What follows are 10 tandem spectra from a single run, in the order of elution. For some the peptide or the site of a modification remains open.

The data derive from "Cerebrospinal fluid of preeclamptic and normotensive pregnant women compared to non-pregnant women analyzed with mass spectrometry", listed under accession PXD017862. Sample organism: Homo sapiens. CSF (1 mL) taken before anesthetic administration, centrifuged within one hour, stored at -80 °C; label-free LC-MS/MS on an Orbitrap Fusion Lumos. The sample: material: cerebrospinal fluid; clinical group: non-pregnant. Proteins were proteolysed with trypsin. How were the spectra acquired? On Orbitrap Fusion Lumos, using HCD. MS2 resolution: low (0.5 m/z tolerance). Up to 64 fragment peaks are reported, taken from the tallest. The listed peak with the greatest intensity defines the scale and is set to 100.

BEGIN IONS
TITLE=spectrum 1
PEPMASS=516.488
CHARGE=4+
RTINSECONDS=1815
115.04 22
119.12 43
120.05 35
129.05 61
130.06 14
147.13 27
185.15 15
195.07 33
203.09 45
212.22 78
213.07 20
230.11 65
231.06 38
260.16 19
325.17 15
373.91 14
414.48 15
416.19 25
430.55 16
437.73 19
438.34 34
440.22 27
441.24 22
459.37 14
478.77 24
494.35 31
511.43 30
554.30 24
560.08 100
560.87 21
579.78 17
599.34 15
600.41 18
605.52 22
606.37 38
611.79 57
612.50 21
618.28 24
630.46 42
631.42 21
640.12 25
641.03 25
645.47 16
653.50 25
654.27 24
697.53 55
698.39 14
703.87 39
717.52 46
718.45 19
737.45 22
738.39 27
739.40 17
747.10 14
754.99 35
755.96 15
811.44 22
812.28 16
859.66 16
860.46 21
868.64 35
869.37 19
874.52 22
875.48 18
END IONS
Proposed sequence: TQPNLDN[Deamidated]C[Carbamidomethyl]PFHDQ[Deamidated]PHLK 25%; TQPN[Deamidated]LDN[Deamidated]C[Carbamidomethyl]PFHDQPHLK 25%; TQPN[Deamidated]LDNC[Carbamidomethyl]PFHDQ[Deamidated]PHLK 25%; TQ[Deamidated]PNLDN[Deamidated]C[Carbamidomethyl]PFHDQPHLK 10%; something else 15%
These differ only in where the modification sits.
Species: Homo sapiens
Observed mass: 2061.923 Da
What each peak is for the first candidate: 129.05 is y1-H2O, 147.13 is y1, 230.11 is b2, 260.16 is y2, 438.34 is y7++, 494.35 is y4, 554.30 is b5, 560.08 is y9++, 579.78 is y14+++, 738.39 is y6, 869.37 is y14++

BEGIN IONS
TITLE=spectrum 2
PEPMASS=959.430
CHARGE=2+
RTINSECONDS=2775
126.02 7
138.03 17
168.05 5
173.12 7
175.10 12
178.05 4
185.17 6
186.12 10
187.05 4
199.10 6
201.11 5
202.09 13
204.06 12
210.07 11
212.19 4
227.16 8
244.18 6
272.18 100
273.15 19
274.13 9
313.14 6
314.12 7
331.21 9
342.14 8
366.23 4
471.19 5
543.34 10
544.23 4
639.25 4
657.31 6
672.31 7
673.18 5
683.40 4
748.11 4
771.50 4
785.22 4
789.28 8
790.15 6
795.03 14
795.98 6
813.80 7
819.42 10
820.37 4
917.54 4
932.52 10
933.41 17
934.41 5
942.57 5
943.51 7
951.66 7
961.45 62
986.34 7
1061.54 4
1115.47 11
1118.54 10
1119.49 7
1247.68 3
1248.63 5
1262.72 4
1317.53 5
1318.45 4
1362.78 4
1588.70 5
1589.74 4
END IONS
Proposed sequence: NSEPQDEGELFQ[Deamidated]GVDPR 95%
Mods: deamidation on Q12
Chemical formula: C80H120N22O33
Calculated monoisotopic mass: 1916.8388 Da
Species: Homo sapiens
Observed mass: 1916.845 Da
What each peak is: 175.10 is y1, 185.17 is b2-NH3, 202.09 is b2, 272.18 is y2, 313.14 is b3-H2O, 314.12 is b3-NH3, 331.21 is b3, 543.34 is y5, 544.23 is y5 13C, 672.31 is y6, 819.42 is y7, 820.37 is y7 13C, 932.52 is y8, 986.34 is b9, 1061.54 is y9, 1118.54 is y10, 1119.49 is y10 13C, 1247.68 is y11

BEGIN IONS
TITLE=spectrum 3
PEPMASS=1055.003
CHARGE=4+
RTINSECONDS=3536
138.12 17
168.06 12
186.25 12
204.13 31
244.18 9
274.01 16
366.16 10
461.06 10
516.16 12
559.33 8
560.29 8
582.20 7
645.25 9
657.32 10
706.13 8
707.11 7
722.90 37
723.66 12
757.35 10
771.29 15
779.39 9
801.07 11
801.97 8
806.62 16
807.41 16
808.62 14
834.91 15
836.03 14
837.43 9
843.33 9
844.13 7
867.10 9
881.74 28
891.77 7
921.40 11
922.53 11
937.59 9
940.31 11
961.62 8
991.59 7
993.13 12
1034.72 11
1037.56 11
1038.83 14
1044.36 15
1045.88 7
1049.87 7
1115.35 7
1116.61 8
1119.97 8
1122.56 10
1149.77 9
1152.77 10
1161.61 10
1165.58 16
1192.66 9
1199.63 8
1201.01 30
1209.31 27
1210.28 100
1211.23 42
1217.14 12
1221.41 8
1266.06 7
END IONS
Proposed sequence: TPFVTHPGYDTGNGIQLPGTSGQQPSVGQ[Deamidated]QMIFEEHGFR with an M+1 precursor 45%; TPFVTHPGYDTGNGIQLPGTSGQ[Deamidated]QPSVGQQMIFEEHGFR with an M+1 precursor 40%; something else 15%
Species: Homo sapiens
Observed mass: 4215.983 Da (M+1 peak)
What each peak is for the first candidate: 516.16 is y4, 645.25 is y5, 722.90 is b14++, 757.35 is y6-NH3, 779.39 is b15++, 837.43 is b8, 843.33 is b16++, 921.40 is y7, 1034.72 is y8 or y29+++, 1115.35 is b10, 1165.58 is y9, 1266.06 is y23++

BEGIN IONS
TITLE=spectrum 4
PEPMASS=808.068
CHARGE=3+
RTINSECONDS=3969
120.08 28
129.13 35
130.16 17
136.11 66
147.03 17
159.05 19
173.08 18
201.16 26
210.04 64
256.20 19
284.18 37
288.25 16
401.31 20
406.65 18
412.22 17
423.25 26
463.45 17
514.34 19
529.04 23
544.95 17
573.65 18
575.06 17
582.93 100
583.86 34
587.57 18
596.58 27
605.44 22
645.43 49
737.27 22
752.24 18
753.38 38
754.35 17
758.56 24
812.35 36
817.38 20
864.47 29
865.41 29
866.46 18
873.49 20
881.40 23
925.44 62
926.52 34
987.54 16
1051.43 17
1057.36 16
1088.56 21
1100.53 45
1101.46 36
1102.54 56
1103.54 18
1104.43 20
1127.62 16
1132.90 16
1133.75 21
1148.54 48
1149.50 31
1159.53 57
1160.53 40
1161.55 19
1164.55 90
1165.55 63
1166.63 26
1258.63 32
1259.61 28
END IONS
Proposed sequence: KAFCSFQIYAVPWQGTM[Oxidation]TLSK 90%
Mods: oxidation on M17
Chemical formula: C112H168N26O30S2
Calculated monoisotopic mass: 2421.1861 Da
Species: Homo sapiens
Observed mass: 2421.182 Da
What each peak is: 120.08 is immonium F, 129.13 is y1-H2O, 136.11 is immonium Y, 147.03 is y1, 159.05 is immonium W, 406.65 is b7++, 463.45 is b8++, 544.95 is b9++, 582.93 is y10++, 753.38 is y7, 754.35 is y7 13C, 812.35 is b7, 881.40 is y8, 925.44 is b8, 926.52 is b8 13C, 1088.56 is b9, 1159.53 is b10, 1160.53 is b10 13C, 1164.55 is y10, 1165.55 is y10 13C, 1258.63 is b11, 1259.61 is b11 13C

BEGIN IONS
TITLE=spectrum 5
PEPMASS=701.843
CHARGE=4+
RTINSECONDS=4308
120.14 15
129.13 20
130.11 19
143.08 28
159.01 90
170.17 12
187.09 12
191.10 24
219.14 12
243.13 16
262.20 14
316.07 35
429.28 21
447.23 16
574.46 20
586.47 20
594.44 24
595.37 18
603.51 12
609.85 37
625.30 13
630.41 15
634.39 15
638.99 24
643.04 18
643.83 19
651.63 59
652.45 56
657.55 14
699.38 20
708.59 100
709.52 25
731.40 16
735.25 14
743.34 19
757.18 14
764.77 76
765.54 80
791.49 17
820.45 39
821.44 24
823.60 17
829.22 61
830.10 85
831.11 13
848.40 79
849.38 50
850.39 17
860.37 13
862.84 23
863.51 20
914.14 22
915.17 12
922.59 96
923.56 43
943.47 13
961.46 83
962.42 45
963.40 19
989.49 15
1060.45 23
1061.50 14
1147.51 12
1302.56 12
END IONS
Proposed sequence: AWSLQC[Carbamidomethyl]TAFVLFC[Carbamidomethyl]AWC[Carbamidomethyl]ALNSAKAK with an M+1 precursor 70%; something else 30%
Observed mass: 2803.343 Da (M+1 peak)
What each peak is: 120.14 is immonium F, 129.13 is y1-H2O, 159.01 is immonium W, 586.47 is b5, 731.40 is y7, 820.45 is y14++, 943.47 is y16++, 1147.51 is b10-NH3

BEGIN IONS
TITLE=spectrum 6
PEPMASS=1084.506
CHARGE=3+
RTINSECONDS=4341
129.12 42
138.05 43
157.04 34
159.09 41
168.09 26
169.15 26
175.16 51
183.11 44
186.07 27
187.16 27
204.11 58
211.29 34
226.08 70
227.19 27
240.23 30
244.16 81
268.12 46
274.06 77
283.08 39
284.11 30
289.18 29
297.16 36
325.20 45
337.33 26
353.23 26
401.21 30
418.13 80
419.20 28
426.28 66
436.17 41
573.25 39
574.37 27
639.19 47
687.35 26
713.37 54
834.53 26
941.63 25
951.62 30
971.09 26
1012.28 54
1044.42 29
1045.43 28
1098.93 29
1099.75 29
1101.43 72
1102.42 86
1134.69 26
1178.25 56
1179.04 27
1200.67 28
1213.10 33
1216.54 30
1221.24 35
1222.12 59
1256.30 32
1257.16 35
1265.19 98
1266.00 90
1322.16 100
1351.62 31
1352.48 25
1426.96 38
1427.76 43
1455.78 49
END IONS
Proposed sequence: GVSVGPILSSSASDIFC[Carbamidomethyl]DNEN[Deamidated]GPNFLFHNR 55%; GVSVGPILSSSASDIFC[Carbamidomethyl]DNENGPNFLFHN[Deamidated]R 10%; GVSVGPILSSSASDIFC[Carbamidomethyl]DNENGPN[Deamidated]FLFHNR 10%; something else 25%
These differ only in where the modification sits.
Observed mass: 3250.496 Da
What each peak is for the first candidate: 129.12 is a2, 157.04 is b2, 175.16 is y1, 244.16 is b3, 289.18 is y2, 325.20 is b4-H2O, 426.28 is y3, 573.25 is y4, 941.63 is y15++, 951.62 is y25+++, 1044.42 is y8, 1098.93 is y18++, 1101.43 is y9, 1134.69 is y19++, 1178.25 is y20++, 1216.54 is y10, 1265.19 is y22++, 1426.96 is y25++

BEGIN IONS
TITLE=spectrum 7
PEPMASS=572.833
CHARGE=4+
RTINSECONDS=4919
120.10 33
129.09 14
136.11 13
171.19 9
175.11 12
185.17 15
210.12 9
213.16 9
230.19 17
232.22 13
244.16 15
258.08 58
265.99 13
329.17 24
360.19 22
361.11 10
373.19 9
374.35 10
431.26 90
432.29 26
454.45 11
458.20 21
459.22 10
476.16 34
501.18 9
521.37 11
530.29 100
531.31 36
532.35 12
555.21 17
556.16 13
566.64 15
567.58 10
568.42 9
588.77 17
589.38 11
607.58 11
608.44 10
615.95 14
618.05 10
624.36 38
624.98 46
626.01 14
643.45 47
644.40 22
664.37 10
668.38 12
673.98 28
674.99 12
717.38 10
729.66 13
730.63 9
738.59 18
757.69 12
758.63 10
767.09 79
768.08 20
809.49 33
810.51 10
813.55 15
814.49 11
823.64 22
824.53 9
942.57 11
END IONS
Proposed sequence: LDAHKVLSALQAVQ[Deamidated]GLLVAQGR 90%
Mods: deamidation on Q14
Chemical formula: C101H174N30O30
Calculated monoisotopic mass: 2287.3012 Da
Species: Homo sapiens
Observed mass: 2287.303 Da
What each peak is: 175.11 is y1, 232.22 is y2, 360.19 is y3, 431.26 is y4, 432.29 is y4 13C, 530.29 is y5, 531.31 is y5 13C, 588.77 is b11++, 624.36 is b12++, 643.45 is y6, 644.40 is y6 13C, 664.37 is b6, 673.98 is b13++, 738.59 is b14++, 767.09 is b15++, 813.55 is y8, 823.64 is b16++, 942.57 is y9

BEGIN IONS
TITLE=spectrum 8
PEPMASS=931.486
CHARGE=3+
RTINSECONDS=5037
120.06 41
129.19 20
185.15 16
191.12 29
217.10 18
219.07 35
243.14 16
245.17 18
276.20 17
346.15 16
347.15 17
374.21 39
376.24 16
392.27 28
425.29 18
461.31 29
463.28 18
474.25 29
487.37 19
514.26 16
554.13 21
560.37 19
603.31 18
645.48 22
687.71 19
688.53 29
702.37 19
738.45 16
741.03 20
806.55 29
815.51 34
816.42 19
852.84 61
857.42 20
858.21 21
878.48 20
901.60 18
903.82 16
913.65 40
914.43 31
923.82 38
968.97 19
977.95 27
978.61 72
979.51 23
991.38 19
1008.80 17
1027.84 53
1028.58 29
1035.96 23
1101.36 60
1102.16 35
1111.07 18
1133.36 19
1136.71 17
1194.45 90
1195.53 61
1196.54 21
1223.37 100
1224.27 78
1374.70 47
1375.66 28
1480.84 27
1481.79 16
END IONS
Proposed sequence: AFQPFFVELTMPYSVIRGEAFTLK with an M+1 precursor 35%; something else 65%
Observed mass: 2791.436 Da (M+1 peak)
What each peak is: 120.06 is immonium F, 129.19 is y1-H2O, 191.12 is a2, 219.07 is b2, 243.14 is y2-NH3, 347.15 is b3, 461.31 is y8++, 738.45 is b6, 741.03 is y13++, 806.55 is y14++, 857.42 is y15++, 913.65 is y16++, 968.97 is y17-H2O++, 977.95 is y17++, 1027.84 is y18++, 1101.36 is y19++, 1223.37 is y21++, 1480.84 is y13, 1481.79 is y13 13C

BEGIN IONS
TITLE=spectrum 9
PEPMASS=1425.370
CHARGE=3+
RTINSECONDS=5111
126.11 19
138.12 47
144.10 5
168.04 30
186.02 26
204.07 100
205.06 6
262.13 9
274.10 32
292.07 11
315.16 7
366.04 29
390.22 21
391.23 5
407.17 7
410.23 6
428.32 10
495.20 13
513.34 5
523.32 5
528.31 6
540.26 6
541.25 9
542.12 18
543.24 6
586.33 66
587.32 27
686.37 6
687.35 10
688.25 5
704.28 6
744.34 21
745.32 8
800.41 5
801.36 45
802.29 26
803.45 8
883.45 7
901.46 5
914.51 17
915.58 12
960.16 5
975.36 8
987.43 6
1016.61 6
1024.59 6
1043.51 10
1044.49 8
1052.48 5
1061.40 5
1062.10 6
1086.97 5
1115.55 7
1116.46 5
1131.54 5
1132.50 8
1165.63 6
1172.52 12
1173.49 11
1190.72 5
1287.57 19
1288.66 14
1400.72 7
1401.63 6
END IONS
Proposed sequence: QGQ[Deamidated]IIYNWQGAQSTQDEVAASAILTAQLDEELGGTPVQSR 75%; Q[Deamidated]GQIIYNWQGAQSTQDEVAASAILTAQLDEELGGTPVQSR 10%
These differ only in where the modification sits.
Species: Homo sapiens
Observed mass: 4273.088 Da
What each peak is for the first candidate: 168.04 is b2-H2O, 186.02 is b2, 262.13 is y2, 315.16 is b3, 390.22 is y3, 391.23 is y3 13C, 410.23 is b4-H2O, 428.32 is b4, 523.32 is b5-H2O, 541.25 is b5, 586.33 is y5, 587.32 is y5 13C, 686.37 is b6-H2O, 687.35 is y6, 688.25 is y6 13C, 704.28 is b6, 744.34 is y7, 745.32 is y7 13C, 801.36 is y8, 802.29 is y8 13C, 914.51 is y9, 915.58 is y9 13C, 987.43 is b8-NH3, 1043.51 is y10, 1044.49 is y10 13C, 1115.55 is b9-NH3, 1116.46 is b9-NH3 13C, 1132.50 is b9, 1165.63 is b22-H2O++, 1172.52 is y11, 1173.49 is y11 13C, 1287.57 is y12, 1288.66 is y12 13C, 1400.72 is y13, 1401.63 is y13 13C

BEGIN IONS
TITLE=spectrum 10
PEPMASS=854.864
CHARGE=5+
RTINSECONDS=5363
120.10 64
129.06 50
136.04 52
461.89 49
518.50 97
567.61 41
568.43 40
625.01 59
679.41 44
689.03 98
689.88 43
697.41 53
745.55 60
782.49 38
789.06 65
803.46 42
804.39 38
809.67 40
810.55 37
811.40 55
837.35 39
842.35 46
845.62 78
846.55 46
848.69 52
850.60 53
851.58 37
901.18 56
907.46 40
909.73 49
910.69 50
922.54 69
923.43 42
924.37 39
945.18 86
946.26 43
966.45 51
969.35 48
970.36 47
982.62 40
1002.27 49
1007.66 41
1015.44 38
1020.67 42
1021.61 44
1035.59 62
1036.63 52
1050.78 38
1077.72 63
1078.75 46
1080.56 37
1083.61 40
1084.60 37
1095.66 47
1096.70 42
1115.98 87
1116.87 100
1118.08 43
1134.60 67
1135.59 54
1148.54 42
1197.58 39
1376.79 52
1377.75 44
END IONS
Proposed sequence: TIHLTMPQLVLQGSYDLQDLLAQ[Deamidated]AELPAILHTELNLQK with an M+1 precursor 60%; TIHLTMPQLVLQ[Deamidated]GSYDLQDLLAQAELPAILHTELNLQK with an M+1 precursor 25%
Species: Homo sapiens
Observed mass: 4269.284 Da (M+1 peak)
What each peak is for the first candidate: 136.04 is immonium Y, 461.89 is b8++, 518.50 is b9++, 697.41 is b6, 845.62 is y7 or y15++, 922.54 is b8, 923.43 is b8 13C, 982.62 is y8, 1035.59 is b9, 1077.72 is b19++, 1095.66 is y9, 1376.79 is y12, 1377.75 is y12 13C